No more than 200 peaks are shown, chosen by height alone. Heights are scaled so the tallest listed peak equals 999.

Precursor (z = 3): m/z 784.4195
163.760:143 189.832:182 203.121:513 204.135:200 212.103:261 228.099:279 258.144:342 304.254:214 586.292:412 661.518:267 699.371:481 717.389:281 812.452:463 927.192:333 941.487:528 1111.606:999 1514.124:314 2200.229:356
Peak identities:
y10+ 1111.606
b5+ 586.292
b6+ 699.371
b7+ 812.452
b8+ 941.487
y2-H2O+ 258.144
int PN 212.103
Hits:
1. (+57.02)-IKDGDLIELDAPNNALNVLEK (35%)

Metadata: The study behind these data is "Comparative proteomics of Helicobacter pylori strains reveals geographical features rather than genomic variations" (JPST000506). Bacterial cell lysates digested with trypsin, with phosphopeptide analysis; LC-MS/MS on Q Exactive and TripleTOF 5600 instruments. The sample: organism: Helicobacter pylori. Enzyme: trypsin.